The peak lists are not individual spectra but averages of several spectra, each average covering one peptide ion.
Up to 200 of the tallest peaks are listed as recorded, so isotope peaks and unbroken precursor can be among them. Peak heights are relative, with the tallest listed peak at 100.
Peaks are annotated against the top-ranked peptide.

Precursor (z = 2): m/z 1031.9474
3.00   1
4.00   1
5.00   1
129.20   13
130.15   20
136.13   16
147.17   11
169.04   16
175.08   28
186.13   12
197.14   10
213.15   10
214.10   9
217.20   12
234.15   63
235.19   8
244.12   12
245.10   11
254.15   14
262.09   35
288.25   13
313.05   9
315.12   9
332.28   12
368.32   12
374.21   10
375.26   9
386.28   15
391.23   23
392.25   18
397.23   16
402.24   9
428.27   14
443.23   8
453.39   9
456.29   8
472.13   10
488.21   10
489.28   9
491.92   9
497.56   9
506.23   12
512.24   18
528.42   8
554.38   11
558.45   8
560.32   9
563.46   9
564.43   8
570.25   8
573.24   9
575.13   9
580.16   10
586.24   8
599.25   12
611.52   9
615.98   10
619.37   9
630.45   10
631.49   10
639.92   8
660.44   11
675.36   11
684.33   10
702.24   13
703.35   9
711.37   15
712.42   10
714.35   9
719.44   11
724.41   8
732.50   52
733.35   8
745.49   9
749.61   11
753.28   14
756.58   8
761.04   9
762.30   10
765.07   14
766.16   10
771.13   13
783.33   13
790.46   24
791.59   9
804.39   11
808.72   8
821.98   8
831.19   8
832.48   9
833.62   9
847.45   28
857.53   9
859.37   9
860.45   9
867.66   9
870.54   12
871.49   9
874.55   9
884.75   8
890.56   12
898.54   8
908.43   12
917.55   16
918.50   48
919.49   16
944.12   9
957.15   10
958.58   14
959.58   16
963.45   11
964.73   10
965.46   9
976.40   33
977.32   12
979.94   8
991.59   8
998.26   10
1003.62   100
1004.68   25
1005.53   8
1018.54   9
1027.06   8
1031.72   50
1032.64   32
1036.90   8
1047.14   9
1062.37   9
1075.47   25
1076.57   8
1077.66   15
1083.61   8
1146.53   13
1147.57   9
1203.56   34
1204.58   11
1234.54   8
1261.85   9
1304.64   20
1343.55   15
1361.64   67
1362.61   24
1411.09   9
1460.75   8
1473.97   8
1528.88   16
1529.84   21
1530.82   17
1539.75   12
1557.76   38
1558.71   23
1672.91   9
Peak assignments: 147.17 = y1, 397.23 = y3, 512.24 = y4, 675.36 = y5, 732.50 = y6, 847.45 = y7, 976.40 = y8, 1075.47 = y9, 1146.53 = y10, 1203.56 = y11, 1304.64 = y12, 1361.64 = y13, 1460.75 = y14, 1557.76 = y15, 1672.91 = y16, 262.09 = b2, 391.23 = b3, 506.23 = b4, 702.24 = b6, 860.45 = b8, 130.15 = y1-NH3, 217.20 = y2-NH3, 714.35 = y6-H2O, 1539.75 = y15-H2O, 244.12 = b2-H2O, 374.21 = b3-NH3, 488.21 = b4-H2O, 586.24 = b5-NH3, 684.33 = b6-H2O, 832.48 = a8, 234.15 = y2 or a2, 136.13 = immonium Y, 733.35 = y6 13C, 977.32 = y8 13C, 1076.57 = y9 13C, 1147.57 = y10 13C, 1204.58 = y11 13C, 1362.61 = y13 13C, 1558.71 = y15 13C
Rank 1: NFEDPVGTGAVEDGYDYSK
Match confidence: 0.99
Next best: nothing close
Explained intensity: 35%; Bonds covered: 16 of 18

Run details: The sample is from Zea mays. Spectra were acquired by HCD fragmentation. MS2 resolution: low (0.5 m/z tolerance).